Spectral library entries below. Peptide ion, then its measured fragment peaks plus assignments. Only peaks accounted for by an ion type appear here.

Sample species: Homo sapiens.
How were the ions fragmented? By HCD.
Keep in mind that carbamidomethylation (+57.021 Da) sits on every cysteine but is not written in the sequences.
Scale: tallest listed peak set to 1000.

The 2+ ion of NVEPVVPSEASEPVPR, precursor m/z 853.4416
169.134; 55 "internal PV-CO"
186.124; 199 "a2"
197.092; 37 "b2-NH3"
197.129; 187 "internal PV"
214.119; 260 "b2"
272.173; 30 "y2"
296.197; 153 "internal PVV"
308.160; 11 "internal VEP-H2O"
326.135; 32 "b3-NH3"
326.171; 24 "internal VEP"
343.162; 186 "b3"
425.242; 24 "internal VEPV"
440.214; 26 "b4"
468.293; 72 "y4"
511.289; 12 "a5"
522.257; 13 "b5-NH3"
534.771; 85 "y10²⁺"
539.282; 61 "b5"
584.305; 48 "y11²⁺"
610.356; 25 "a6"
620.346; 12 "b6-H2O"
621.328; 20 "b6-NH3"
638.353; 92 "b6"
682.366; 106 "y13²⁺"
755.407; 54 "y7"
884.447; 19 "y8"
971.475; 33 "y9"
1050.522; 12 "y10-H2O"
1068.533; 1000 "y10"
1167.603; 114 "y11"
1266.679; 27 "y12"
1363.725; 431 "y13"
1492.756; 55 "y14"
Certainty: very high, 99%

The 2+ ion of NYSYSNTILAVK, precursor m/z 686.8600
129.104; 74 "y1-H2O"
130.088; 66 "y1-NH3"
136.077; 468 "Imm-Y"
147.114; 120 "y1"
185.130; 15 "internal LA"
223.110; 72 "internal YS-CO"
233.094; 190 "internal YS-H2O"
246.184; 66 "y2"
250.121; 1000 "a2"
251.104; 33 "internal YS"
261.089; 124 "b2-NH3"
278.116; 350 "b2"
317.222; 122 "y3"
347.138; 194 "b3-H2O"
365.149; 102 "b3"
416.217; 15 "internal SNTI"
430.306; 145 "y4"
539.302; 28 "y10-H2O²⁺"
543.392; 33 "y5"
644.441; 42 "y6"
758.482; 102 "y7"
845.518; 298 "y8"
1008.580; 282 "y9"
1077.606; 49 "y10-H2O"
1095.615; 664 "y10"
Certainty: very high, 99%

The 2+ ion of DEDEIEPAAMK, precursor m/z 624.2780
129.103; 158 "y1-H2O"
130.087; 95 "y1-NH3"
147.113; 146 "y1"
215.139; 249 "internal EI-CO"
217.082; 831 "a2"
227.066; 91 "b2-H2O"
240.135; 139 "internal PAA"
243.134; 202 "internal EI"
245.077; 940 "b2"
278.153; 161 "y2"
342.094; 63 "b3-H2O"
349.190; 115 "y3"
358.162; 96 "internal DEI"
360.104; 482 "b3"
371.173; 157 "internal PAAM"
420.227; 60 "y4"
461.153; 62 "a4"
471.136; 99 "b4-H2O"
489.145; 251 "b4"
517.282; 1000 "y5"
628.317; 337 "y6-H2O"
646.323; 475 "y6"
759.410; 578 "y7"
888.451; 297 "y8"
985.464; 226 "y9-H2O"
1003.479; 525 "y9"
Certainty: very high, 99%

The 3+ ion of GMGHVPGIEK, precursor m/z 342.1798
110.072; 217 "Imm-H"
129.103; 373 "y1-H2O"
130.087; 150 "y1-NH3"
147.113; 265 "y1"
161.074; 300 "a2"
189.070; 46 "b2"
258.145; 276 "y2-H2O"
268.166; 115 "internal PGI"
272.160; 258 "y5²⁺"
276.156; 205 "y2"
294.156; 487 "internal GHV"
326.128; 150 "internal MGH"
355.156; 173 "a4"
383.150; 128 "b4"
389.240; 46 "y3"
390.224; 101 "y7²⁺"
397.208; 364 "internal PGIE"
418.736; 387 "y8²⁺"
425.197; 38 "internal MGHV"
446.260; 299 "y4"
454.226; 52 "a5"
482.217; 57 "b5"
525.305; 45 "y5-H2O"
543.314; 1000 "y5"
642.383; 302 "y6"
Certainty: very high, 99%